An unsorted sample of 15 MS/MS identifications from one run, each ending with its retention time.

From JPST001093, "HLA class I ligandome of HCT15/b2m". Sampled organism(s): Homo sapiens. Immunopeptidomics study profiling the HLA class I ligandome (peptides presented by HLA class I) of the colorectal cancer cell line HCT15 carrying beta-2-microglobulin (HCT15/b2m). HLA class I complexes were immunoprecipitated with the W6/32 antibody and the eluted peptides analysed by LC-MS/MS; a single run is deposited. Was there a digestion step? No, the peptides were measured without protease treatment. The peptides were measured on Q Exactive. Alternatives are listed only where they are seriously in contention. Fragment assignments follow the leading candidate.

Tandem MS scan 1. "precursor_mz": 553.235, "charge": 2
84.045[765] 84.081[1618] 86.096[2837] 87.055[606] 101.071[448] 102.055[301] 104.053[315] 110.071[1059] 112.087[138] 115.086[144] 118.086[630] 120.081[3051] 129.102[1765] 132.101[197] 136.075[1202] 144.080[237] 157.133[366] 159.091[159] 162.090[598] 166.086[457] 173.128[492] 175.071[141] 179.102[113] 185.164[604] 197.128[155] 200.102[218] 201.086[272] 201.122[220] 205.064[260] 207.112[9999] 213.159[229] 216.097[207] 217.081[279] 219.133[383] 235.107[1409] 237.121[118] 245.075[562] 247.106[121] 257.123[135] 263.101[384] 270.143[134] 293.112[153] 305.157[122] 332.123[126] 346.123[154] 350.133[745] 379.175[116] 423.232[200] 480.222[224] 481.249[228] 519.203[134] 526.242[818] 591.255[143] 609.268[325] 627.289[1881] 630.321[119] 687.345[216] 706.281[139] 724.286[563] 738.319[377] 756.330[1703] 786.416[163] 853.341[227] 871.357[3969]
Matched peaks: y1 +F (166.086); y3 +TR (423.232); y4 +C (526.242); y5 +T (627.289); y6 +E (756.330); y7 +D (871.357); b2 +SF (235.107); b3 +D (350.133); y2-NH3 (305.157); y6-H2O (738.319); y7-H2O (853.341); b3-H2O (332.123); a2 (207.112); int. TC (205.064); int. DE-CO (217.081); int. DE (245.075); int. FD (263.101); int. DET (346.123); imm E-H2O (84.045); imm E (102.055); imm R-NH3 (112.087); imm F (120.081)
Assignment: SFDETCTRF
ID confidence: very strong
Eluted at 42.5 min

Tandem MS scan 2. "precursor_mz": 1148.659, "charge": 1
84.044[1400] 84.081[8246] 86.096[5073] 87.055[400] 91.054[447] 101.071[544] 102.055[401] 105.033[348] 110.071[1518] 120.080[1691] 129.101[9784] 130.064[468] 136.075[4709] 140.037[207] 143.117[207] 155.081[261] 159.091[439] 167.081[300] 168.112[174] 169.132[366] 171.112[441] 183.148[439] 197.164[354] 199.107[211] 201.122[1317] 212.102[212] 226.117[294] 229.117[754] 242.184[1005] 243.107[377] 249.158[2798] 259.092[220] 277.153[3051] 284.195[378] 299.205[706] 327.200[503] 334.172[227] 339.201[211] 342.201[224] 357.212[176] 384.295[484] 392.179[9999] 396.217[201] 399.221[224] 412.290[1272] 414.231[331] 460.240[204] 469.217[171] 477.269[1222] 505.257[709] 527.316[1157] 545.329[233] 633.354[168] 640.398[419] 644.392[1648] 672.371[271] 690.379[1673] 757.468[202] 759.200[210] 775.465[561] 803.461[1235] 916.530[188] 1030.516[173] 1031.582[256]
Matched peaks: y6 (644.392); y7 +I (757.468); b2 +YL (277.153); b3 +D (392.179); b4 +I (505.257); b5 +K (633.354); b6 +G (690.379); b7 +L (803.461); b8 +L (916.530); b9 +D (1031.582); b6-H2O (672.371); a2 (249.158); a4 (477.269); a7 (775.465); int. GL-CO (143.117); int. GL (171.112); int. LD-CO (201.122); int. LD (229.117); int. IK (242.184); int. GLL (284.195); int. IKG (299.205); int. LDI (342.201); int. DIK (357.212); int. GLLD (399.221); int. IKGL (412.290); int. DIKG (414.231); imm K-NH3 (84.081); imm L/I (86.096); imm Y (136.075)
Assignment: YLDIKGLLDV
ID confidence: very strong
Eluted at 72.0 min

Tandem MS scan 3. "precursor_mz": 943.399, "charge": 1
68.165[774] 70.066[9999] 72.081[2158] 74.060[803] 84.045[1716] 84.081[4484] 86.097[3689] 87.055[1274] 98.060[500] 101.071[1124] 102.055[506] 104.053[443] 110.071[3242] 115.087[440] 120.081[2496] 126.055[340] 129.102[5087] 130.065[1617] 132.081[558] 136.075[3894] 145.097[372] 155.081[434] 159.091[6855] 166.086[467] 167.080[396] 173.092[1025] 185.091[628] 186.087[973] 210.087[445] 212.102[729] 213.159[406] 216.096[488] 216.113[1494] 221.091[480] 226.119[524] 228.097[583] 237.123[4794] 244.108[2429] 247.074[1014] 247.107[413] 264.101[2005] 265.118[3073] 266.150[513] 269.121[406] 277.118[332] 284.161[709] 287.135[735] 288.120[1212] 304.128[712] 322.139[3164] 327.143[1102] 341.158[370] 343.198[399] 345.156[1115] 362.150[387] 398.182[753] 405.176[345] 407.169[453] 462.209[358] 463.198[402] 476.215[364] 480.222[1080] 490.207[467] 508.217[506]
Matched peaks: y2 +NM (264.101); b2 +TY (265.118); b3 +G (322.139); b4 +W (508.217); b4-H2O (490.207); a1 (74.060); a2 (237.123); a4 (480.222); int. TAN (287.135); int. GWT-H2O (327.143); int. GWT (345.156); int. YGW (407.169); imm N (87.055); imm M (104.053); imm Y (136.075); imm W (159.091)
Assignment: TYGWTANM
ID confidence: very strong
Eluted at 50.7 min

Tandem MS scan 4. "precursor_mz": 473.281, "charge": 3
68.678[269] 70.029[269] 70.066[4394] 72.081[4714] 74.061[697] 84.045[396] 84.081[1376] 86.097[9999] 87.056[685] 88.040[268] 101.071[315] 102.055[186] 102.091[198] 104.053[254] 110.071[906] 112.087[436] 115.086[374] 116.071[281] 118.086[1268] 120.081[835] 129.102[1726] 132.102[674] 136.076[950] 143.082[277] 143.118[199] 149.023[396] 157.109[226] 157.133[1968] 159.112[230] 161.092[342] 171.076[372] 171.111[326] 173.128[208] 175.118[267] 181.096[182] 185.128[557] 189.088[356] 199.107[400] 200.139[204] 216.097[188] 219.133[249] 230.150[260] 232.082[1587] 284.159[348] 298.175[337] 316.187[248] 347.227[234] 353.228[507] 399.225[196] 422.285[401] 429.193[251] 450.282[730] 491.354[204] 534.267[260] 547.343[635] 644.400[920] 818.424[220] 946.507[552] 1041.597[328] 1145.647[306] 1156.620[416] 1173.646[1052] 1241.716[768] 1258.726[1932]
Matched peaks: y1 +L (132.102); b4 (534.267); b6 +RQ (818.424); b9 +KLN (1173.646); b8-H2O (1041.597); b9-NH3 (1156.620); a9 (1145.647); imm V (72.081); imm Q-NH3 (84.045); imm K-NH3 (84.081); imm L/I (86.097); imm N (87.056); imm D (88.040); imm Q (101.071); imm R-NH3 (112.087); imm Y (136.076)
Assignment: RYVDRQKLNLL
ID confidence: very strong
Eluted at 35.1 min

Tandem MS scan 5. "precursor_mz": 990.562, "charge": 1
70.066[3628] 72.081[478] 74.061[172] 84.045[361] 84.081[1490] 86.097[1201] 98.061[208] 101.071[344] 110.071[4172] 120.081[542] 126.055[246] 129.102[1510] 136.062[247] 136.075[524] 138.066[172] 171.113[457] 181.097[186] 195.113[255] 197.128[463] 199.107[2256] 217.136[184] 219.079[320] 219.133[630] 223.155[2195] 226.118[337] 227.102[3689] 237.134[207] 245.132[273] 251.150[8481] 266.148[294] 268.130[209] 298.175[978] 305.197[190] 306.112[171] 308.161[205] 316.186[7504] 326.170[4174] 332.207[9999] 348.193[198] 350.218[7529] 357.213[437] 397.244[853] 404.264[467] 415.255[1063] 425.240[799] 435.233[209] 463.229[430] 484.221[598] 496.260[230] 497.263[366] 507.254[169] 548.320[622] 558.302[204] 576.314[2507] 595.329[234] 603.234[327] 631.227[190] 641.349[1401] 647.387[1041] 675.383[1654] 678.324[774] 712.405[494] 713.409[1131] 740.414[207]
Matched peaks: y2 +TV (219.133); y3 +P (316.186); y4 +V (415.255); y6 +PE (641.349); y7 +V (740.414); b2 +HL (251.150); b3 +V (350.218); b5 +PE (576.314); b6 +V (675.383); y3-H2O (298.175); y4-H2O (397.244); b5-H2O (558.302); a2 (223.155); a5 (548.320); a6 (647.387); int. PT-CO (171.113); int. PT-H2O (181.097); int. VP (197.128); int. PT (199.107); int. PE (227.102); int. VPE-H2O (308.161); int. VPE (326.170); int. VPEV (425.240); imm P (70.066); imm V (72.081); imm T (74.061); imm E-H2O (84.045); imm L/I (86.097); imm H (110.071)
Assignment: HLVPEVPTV
ID confidence: very strong
Eluted at 46.2 min

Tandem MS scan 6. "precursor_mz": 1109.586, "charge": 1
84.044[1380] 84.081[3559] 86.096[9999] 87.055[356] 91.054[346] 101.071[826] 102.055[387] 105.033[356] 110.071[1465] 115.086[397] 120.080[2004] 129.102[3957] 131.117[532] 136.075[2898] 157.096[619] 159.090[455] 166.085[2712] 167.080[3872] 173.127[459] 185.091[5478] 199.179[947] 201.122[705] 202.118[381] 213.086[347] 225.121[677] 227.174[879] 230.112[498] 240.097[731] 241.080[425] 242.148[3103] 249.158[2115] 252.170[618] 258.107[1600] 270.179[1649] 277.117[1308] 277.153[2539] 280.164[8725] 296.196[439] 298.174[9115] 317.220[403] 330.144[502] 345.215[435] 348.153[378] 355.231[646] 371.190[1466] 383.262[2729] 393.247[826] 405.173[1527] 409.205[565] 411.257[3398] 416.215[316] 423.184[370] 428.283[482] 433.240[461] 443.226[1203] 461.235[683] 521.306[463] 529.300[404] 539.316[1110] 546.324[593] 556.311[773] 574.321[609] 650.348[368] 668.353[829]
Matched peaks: y1 +F (166.085); y3 +QE (423.184); b2 +LY (277.153); b4 +PS (461.235); b5 +I (574.321); y2-H2O (277.117); y3-H2O (405.173); b4-H2O (443.226); b5-H2O (556.311); a2 (249.158); a4 (433.240); a5 (546.324); int. PSI-H2O (280.164); int. PSI (298.174); int. YPS-H2O (330.144); int. YPS (348.153); int. IIQ (355.231); int. IQE (371.190); int. PSII (411.257); int. PSIIQ (539.316); int. PSIIQE (668.353); imm E-H2O (84.044); imm L/I (86.096); imm Q (101.071); imm E (102.055); imm F (120.080); imm Y (136.075)
Assignment: LYPSIIQEF
ID confidence: very strong
Eluted at 72.6 min

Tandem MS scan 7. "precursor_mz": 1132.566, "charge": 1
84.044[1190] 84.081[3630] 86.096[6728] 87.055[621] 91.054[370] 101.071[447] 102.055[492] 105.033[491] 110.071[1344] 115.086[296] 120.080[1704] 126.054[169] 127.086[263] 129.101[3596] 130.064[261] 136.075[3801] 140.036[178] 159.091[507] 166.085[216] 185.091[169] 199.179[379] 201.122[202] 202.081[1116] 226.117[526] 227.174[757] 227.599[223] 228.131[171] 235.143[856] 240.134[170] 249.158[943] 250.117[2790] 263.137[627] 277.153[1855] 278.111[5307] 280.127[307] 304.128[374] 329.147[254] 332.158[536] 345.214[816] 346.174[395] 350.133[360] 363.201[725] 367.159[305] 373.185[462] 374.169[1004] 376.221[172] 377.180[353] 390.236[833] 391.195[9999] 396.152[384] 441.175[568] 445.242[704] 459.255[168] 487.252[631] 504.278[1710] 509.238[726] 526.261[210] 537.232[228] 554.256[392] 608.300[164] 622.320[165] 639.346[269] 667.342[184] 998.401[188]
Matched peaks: y1 +F (166.085); y2 +N (280.127); y3 +S (367.159); b2 +NY (278.111); b3 +L (391.195); b4 +L (504.278); b5 +Y (667.342); b4-NH3 (487.252); a1 (87.055); a2 (250.117); a3 (363.201); a5 (639.346); int. LL-CO (199.179); int. SN (202.081); int. LL (227.174); int. YV-CO (235.143); int. YL-CO (249.158); int. YV (263.137); int. YL (277.153); int. LYV (376.221); int. YLL (390.236); imm L/I (86.096); imm F (120.080); imm Y (136.075)
Assignment: NYLLYVSNF
ID confidence: very strong
Eluted at 72.6 min

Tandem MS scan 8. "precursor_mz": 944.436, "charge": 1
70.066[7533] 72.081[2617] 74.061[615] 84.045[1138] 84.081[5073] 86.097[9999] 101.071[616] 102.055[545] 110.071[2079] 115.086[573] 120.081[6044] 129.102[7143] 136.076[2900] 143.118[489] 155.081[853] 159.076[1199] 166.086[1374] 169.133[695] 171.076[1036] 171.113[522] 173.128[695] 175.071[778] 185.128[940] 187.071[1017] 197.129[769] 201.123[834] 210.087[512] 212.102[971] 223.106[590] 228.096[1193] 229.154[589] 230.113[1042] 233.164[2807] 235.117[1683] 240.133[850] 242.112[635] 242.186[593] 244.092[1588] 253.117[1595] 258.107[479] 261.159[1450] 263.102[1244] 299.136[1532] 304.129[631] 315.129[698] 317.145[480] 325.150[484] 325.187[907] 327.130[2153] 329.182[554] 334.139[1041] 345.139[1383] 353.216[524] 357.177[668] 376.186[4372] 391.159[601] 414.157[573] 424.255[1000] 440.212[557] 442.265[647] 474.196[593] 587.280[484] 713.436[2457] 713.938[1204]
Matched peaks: y1 +F (166.086); y2 +S (253.117); b2 +LF (261.159); b3 +D (376.186); b6-H2O (587.280); a2 (233.164); int. AGT-H2O (212.102); int. AGT (230.113); int. DAG (244.092); int. AGTS (317.145); int. FDA (334.139); int. DAGT (345.139); int. FDAG (391.159); imm T (74.061); imm L/I (86.097); imm F (120.081)
Assignment: LFDAGTSSF
ID confidence: very strong
Eluted at 53.4 min

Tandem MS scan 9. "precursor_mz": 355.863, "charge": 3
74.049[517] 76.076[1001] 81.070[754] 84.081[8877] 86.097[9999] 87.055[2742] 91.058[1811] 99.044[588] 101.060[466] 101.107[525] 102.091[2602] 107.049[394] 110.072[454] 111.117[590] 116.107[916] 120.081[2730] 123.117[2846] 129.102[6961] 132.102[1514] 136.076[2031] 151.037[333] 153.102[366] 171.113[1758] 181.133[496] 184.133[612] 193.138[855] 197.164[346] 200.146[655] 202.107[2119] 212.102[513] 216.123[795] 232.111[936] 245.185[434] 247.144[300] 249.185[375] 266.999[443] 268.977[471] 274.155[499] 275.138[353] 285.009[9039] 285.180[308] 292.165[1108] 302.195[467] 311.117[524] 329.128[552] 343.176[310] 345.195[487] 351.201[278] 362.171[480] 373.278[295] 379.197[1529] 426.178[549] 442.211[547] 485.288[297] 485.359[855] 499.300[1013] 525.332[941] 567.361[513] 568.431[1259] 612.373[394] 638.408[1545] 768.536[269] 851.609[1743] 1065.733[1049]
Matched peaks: y1 +L (132.102); y2 +L (245.185); y3 +K (373.278); b2 +KY (292.165); b3 +S (379.197); b2-H2O (274.155); b2-NH3 (275.138); b3-NH3 (362.171); a1 (101.107); a3 (351.201); int. CKL (345.195); imm K-NH3 (84.081); imm L/I (86.097); imm N (87.055); imm Y (136.076)
Assignment: KYSPNCKLL
ID confidence: very strong
Eluted at 32.7 min

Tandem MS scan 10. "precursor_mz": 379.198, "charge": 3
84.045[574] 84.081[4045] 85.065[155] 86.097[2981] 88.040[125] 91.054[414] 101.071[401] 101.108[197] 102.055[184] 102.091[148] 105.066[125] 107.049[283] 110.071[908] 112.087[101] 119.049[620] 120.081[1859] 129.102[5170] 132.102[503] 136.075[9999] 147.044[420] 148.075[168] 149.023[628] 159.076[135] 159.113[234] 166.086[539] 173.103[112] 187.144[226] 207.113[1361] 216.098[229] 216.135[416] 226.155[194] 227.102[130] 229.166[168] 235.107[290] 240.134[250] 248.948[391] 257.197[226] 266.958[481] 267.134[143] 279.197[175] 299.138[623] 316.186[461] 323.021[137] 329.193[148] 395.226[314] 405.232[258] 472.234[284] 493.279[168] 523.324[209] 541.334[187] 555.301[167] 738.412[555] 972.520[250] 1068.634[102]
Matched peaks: y1 +F (166.086); y2 +T (267.134); y3 +K (395.226); y4 +K (523.324); y6 +SQ (738.412); y7^2+ +A (405.232); y8 +Y (972.520); y1-H2O (148.075); a2 (299.138); imm Q-NH3 (84.045); imm K-NH3 (84.081); imm Q (101.071); imm K (101.108); imm F (120.081); imm Y (136.075)
Assignment: YYASQKKTF
ID confidence: very strong
Eluted at 21.1 min

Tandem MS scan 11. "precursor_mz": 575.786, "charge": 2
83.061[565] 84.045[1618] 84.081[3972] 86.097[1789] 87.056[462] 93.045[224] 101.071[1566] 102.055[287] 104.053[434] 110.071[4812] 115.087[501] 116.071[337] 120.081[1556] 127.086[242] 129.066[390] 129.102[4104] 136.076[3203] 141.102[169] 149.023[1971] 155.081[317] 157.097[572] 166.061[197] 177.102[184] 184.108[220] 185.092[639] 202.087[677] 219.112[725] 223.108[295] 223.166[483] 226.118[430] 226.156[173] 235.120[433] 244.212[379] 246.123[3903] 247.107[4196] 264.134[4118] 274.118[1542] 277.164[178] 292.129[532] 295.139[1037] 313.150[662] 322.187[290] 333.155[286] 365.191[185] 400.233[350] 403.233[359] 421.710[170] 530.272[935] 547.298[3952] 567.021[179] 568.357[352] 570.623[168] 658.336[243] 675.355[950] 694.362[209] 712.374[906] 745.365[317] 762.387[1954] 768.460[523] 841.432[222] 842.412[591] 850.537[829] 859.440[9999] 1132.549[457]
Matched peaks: y2 +RF (322.187); y4 +PQ (547.298); y5 +Q (675.355); y6 +S (762.387); y7 +P (859.440); b2 +QY (292.129); y4-NH3 (530.272); y6-NH3 (745.365); y7-H2O (841.432); y7-NH3 (842.412); y7-NH3^2+ (421.710); b2-H2O (274.118); a1 (101.071); a2 (264.134); int. PS-CO (157.097); int. PS (185.092); int. QP (226.118); int. PSQ-H2O (295.139); int. PSQ (313.150); int. PSQPQR (694.362); imm Q-NH3 (84.045); imm F (120.081); imm Y (136.076)
Assignment: QYPSQPQRF
ID confidence: very strong
Eluted at 30.9 min

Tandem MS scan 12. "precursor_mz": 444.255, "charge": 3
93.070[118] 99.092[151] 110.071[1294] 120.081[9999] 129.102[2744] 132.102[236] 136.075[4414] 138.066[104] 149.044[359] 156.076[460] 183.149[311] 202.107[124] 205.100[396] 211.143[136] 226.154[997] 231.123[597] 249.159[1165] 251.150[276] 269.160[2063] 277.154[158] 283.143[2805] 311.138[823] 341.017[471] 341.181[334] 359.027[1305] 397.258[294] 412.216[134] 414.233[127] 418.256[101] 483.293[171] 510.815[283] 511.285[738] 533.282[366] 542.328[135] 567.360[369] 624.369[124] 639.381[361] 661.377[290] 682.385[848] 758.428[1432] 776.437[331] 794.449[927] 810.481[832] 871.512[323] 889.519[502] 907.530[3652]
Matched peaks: y1 +L (132.102); y2 +H (269.160); y3 +K (397.258); y5 +AV (567.360); y6 +D (682.385); y7 +K (810.481); y8 +P (907.530); y9^2+ +L (510.815); b2 +FY (311.138); y2-H2O (251.150); y8-H2O (889.519); a2 (283.143); int. LP-CO (183.149); int. LP (211.143); int. PK (226.154); int. YL-CO (249.159); int. YL (277.154); int. PKD (341.181); int. PKDA (412.216); int. KDAV (414.233); int. PKDAV (511.285); int. PKDAVK (639.381); imm H (110.071); imm F (120.081); imm Y (136.075)
Assignment: FYLPKDAVKHL
ID confidence: very strong
Eluted at 43.5 min

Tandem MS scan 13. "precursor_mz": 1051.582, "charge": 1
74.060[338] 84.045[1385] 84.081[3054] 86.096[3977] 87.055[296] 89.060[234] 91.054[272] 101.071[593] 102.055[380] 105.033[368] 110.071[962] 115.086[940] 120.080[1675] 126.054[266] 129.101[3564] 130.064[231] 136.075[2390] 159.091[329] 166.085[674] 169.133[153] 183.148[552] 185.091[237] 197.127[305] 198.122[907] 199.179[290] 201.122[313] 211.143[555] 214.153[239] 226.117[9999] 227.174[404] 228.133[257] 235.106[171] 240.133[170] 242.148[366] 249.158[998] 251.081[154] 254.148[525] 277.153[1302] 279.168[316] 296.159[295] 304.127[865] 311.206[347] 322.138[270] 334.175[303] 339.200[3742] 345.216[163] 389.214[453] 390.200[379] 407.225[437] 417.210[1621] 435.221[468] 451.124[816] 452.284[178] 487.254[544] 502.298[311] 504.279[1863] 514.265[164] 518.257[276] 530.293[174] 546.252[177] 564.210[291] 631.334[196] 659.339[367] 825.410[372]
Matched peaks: y1 +F (166.085); y2 +I (279.168); y3 +Q (407.225); y4 +P (504.279); b2 +LY (277.153); b3 +G (334.175); b4 +T (435.221); y3-H2O (389.214); y4-NH3 (487.254); b4-H2O (417.210); b5-H2O (530.293); a2 (249.158); int. YGT-H2O (304.127); int. YGT (322.138); int. IPQ (339.200); int. IPQI (452.284); imm T (74.060); imm Q-NH3 (84.045); imm L/I (86.096); imm Q (101.071); imm F (120.080); imm Y (136.075)
Assignment: LYGTIPQIF
ID confidence: very strong
Eluted at 72.2 min

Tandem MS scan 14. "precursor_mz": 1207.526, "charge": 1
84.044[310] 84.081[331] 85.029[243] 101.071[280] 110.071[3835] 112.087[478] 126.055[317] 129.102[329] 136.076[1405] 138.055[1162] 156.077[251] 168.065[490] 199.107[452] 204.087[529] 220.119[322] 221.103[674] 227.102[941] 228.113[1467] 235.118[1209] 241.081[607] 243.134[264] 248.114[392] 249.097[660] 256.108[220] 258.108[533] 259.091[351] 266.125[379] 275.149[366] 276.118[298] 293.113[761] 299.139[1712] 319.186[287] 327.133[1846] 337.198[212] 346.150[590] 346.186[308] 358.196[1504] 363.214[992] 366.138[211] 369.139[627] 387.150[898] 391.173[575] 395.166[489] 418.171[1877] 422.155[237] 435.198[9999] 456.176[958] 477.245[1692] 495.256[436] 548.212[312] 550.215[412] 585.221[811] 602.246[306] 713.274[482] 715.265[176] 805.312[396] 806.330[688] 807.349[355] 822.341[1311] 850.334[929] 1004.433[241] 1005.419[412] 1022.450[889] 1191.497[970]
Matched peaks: y3 +PEL (358.196); y4 +H (495.256); b2 +YY (327.133); b3 +E (456.176); b4 +E (585.221); b5 +Q (713.274); b6 +H (850.334); y2-H2O (243.134); y4-H2O (477.245); a2 (299.139); a6 (822.341); int. EEQ-H2O (369.139); int. EEQ (387.150); int. EQH (395.166); int. YEE (422.155); int. YEEQ (550.215); imm E-H2O (84.044); imm Q (101.071); imm H (110.071); imm Y (136.076)
Assignment: YYEEQHPEL
ID confidence: very strong
Eluted at 34.6 min

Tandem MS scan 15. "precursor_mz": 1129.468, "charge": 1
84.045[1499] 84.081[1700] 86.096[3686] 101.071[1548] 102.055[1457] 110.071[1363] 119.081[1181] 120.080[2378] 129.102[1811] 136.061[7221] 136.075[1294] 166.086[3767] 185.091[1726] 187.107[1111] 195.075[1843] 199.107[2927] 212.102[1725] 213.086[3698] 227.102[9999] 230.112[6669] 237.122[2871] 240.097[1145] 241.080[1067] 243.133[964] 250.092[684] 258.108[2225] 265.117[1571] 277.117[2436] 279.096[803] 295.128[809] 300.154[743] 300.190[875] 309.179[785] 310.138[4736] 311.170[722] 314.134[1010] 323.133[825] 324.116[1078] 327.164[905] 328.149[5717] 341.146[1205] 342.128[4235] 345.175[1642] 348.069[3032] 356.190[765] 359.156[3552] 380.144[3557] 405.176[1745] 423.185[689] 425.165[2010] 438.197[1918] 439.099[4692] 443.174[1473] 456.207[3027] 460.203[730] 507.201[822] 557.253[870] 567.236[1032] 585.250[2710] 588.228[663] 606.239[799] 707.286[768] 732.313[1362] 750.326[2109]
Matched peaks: y1 +F (166.086); y2 +E (295.128); y3 +Q (423.185); y6 +PET (750.326); b2 +TY (265.117); b3 +D (380.144); b5 +PE (606.239); b6 +T (707.286); y2-H2O (277.117); y3-H2O (405.176); y4-NH3 (507.201); y6-H2O (732.313); b5-H2O (588.228); a2 (237.122); imm E-H2O (84.045); imm Q (101.071); imm E (102.055); imm F (120.080); imm Y (136.075)
Assignment: TYDPETQEF
ID confidence: very strong
Eluted at 43.2 min